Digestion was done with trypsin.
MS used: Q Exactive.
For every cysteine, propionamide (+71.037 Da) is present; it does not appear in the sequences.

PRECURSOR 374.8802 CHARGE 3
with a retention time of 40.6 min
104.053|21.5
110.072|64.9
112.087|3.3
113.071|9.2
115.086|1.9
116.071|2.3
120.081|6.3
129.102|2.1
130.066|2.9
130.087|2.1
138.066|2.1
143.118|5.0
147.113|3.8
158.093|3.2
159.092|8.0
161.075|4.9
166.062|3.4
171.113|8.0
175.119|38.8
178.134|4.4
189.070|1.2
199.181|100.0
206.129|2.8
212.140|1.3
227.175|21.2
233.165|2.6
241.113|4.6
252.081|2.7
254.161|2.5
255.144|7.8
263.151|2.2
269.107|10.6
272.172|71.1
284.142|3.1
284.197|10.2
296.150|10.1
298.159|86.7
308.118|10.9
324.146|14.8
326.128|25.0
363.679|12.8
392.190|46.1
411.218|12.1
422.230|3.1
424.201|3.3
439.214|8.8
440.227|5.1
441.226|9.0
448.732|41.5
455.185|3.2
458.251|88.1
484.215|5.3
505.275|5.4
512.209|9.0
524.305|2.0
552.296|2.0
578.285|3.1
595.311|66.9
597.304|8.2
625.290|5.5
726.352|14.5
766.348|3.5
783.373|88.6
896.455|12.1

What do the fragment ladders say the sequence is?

The precursor m/z of 374.8802 at charge 3+ translates to a neutral mass of 1121.619 Da.

Stepping through the y ions from the C-terminus, beginning from water plus a proton (19.018):
y1 175.119: +156.101 = R
y2 272.172: +97.053 = P
y3 458.251: +186.079 = W
y4 595.311: +137.060 = H
y5 726.352: +131.041 = M
y6 783.373: +57.021 = G
y7 896.455: +113.082 = L/I
Between the last y ion and the whole peptide (MH+): 226.17 = perhaps L/I + L/I

The steps fix <gap 226.17>LGMHWPR, where a mass stands for residues that they leave open. I and L are not distinguished.

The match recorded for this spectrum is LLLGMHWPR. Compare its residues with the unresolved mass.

226.17 = LL (calculated 226.168)
The whole peptide comes to 1121.617 Da, against 1121.619 measured.

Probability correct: 99%
Fragment assignments:
m/z 175.119: y1
m/z 272.172: y2
m/z 458.251: y3
m/z 595.311: y4
m/z 298.159: y4²⁺
m/z 726.352: y5
m/z 363.679: y5²⁺
m/z 783.373: y6
m/z 392.190: y6²⁺
m/z 896.455: y7
m/z 448.732: y7²⁺
m/z 505.275: y8²⁺
m/z 227.175: b2
m/z 158.093: y1-NH3
m/z 254.161: y2-H2O
m/z 255.144: y2-NH3
m/z 441.226: y3-NH3
m/z 578.285: y4-NH3
m/z 766.348: y6-NH3
m/z 199.181: a2
m/z 143.118: internal-LG-CO
m/z 161.075: internal-GM-CO
m/z 171.113: internal-LG
m/z 189.070: internal-GM
m/z 241.113: internal-MH-CO
m/z 269.107: internal-MH
m/z 284.142: internal-WP
m/z 284.197: internal-LLG
m/z 296.150: internal-HW-CO
m/z 324.146: internal-HW
m/z 326.128: internal-GMH
m/z 439.214: internal-LGMH
m/z 455.185: internal-MHW
m/z 512.209: internal-GMHW
m/z 104.053: immonium M
m/z 110.072: immonium H
m/z 112.087: immonium R-NH3
m/z 159.092: immonium W